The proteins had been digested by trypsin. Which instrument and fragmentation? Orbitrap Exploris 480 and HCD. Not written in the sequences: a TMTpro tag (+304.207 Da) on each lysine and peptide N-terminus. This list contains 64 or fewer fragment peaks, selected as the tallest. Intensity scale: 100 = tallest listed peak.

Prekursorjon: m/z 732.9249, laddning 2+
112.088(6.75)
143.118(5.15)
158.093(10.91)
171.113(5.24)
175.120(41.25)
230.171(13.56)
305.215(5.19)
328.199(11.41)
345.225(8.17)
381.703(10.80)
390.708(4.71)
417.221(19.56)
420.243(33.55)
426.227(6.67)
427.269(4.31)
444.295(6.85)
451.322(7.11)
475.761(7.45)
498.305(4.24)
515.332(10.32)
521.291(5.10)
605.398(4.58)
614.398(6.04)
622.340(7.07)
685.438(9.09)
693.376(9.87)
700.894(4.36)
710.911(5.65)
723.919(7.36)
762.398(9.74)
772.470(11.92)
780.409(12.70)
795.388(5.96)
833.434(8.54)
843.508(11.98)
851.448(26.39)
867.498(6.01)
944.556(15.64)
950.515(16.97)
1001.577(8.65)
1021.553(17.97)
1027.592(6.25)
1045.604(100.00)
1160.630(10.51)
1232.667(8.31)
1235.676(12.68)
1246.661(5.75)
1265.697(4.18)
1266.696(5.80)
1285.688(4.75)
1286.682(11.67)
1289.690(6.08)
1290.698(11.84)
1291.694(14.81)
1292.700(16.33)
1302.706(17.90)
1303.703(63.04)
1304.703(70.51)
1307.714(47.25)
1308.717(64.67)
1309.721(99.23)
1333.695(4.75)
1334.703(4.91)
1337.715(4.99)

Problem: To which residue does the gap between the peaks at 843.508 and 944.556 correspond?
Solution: Between the peaks lies a gap of 101.048, matching threonine (T), for which the residue mass is 101.048.

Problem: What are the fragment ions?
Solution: 175.120 is y1; 345.225 is y3; 444.295 is y4; 515.332 is y5; 614.398 is y6; 685.438 is y7; 772.470 is y8; 843.508 is y9; 944.556 is y10; 1045.604 is y11; 420.243 is b1; 521.291 is b2; 622.340 is b3; 693.376 is b4; 780.409 is b5; 851.448 is b6; 950.515 is b7; 1021.553 is b8; 158.093 is y1-NH3; 328.199 is y3-NH3; 427.269 is y4-NH3; 498.305 is y5-NH3; 1027.592 is y11-H2O; 762.398 is b5-H2O; 833.434 is b6-H2O; 723.919 is precursor-H2O++; 143.118 is AV-CO internal; 171.113 is AV internal; 112.088 is imm R-NH3; 305.215 is cleaved tag

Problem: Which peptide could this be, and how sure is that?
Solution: DTTASAVAVGLR 0.99

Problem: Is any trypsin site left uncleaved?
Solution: No, none.